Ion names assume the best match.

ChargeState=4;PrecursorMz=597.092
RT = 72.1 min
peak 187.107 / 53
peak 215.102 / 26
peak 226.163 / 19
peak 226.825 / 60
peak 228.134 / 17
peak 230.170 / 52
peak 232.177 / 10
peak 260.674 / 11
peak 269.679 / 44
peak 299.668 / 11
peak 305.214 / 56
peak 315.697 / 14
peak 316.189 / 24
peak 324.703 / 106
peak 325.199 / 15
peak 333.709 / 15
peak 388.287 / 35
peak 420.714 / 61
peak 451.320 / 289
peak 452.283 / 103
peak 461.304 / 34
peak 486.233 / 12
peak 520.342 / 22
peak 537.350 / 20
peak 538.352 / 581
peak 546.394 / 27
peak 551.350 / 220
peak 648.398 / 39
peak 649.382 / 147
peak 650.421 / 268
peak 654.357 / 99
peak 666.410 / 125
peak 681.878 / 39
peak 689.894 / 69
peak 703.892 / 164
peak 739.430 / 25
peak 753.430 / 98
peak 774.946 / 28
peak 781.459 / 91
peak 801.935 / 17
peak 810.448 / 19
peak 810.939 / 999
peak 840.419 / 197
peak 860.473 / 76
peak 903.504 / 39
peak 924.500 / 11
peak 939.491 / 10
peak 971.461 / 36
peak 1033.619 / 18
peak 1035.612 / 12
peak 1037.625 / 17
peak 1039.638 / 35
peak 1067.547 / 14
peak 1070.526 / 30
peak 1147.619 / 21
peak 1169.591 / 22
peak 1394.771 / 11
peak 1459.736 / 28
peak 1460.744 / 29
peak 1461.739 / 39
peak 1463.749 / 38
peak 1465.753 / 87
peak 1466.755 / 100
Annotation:
451.32	y1 +K(tmtpro)
226.16	y1++
538.35	y2 +S
269.68	y2++
666.41	y3 +Q
333.71	y3++
452.28	b1 +(tmtpro)-F
551.35	b2 +V
650.42	b3 +V
781.46	b4 +M
654.36	b9++
703.89	b10++ +V
753.43	b11++ +V
810.94	b12++ +D
860.47	b13++ +V
924.50	b14++ +Q
520.34	y2-H2O
260.67	y2-H2O++
648.40	y3-H2O
649.38	y3-NH3
324.70	y3-H2O++
801.94	b12-H2O++
187.11	internal VD-CO
215.10	internal VD
228.13	internal VQ
305.21	cleaved tag
Sequence: (tmtpro)-FVVMPGRDTVVDVQSK(tmtpro)
Match probability: 99%
Molecular formula: C94[13C]14H179N23[15N]4O30S
Matched intensity: 73%
Cleavages seen: 11 of 15

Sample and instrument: The enzyme used for digestion was trypsin. Data acquired on Orbitrap Fusion Lumos.